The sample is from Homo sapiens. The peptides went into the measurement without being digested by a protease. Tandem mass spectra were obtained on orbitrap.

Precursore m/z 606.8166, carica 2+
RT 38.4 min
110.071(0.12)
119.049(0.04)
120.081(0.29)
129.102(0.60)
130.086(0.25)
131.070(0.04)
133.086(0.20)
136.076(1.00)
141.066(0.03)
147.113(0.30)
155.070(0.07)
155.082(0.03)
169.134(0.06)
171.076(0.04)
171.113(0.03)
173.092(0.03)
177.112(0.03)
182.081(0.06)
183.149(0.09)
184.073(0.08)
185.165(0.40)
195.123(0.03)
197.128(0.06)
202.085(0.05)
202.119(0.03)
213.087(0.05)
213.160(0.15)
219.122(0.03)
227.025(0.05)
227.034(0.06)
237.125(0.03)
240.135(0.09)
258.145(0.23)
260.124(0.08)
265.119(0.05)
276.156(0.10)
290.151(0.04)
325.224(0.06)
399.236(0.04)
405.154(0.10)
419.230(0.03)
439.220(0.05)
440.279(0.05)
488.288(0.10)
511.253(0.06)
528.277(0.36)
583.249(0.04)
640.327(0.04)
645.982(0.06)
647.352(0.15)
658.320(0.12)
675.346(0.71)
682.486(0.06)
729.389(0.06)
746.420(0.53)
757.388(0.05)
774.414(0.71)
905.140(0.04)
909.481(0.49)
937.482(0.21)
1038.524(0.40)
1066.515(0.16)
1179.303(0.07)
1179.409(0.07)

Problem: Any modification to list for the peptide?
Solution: No modification to report.

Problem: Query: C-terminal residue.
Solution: The residue is lysine (K).

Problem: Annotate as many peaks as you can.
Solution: 136.08 is Imm-Y, 774.41 is b6, 675.35 is b5, 129.10 is y1-H2O, 746.42 is a6, 909.48 is a7, 1038.52 is y8-H2O, 528.28 is b4, 147.11 is y1, 120.08 is Imm-F, 130.09 is y1-NH3, 258.15 is y2-H2O, 937.48 is b7, 1066.52 is b8, 647.35 is a5, 658.32 is b5-NH3, 276.16 is y2, 511.25 is b4-NH3, 757.39 is b6-NH3, 439.22 is y3, 399.24 is b3

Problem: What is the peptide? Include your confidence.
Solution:
#1 RIEEFVYEK [99%]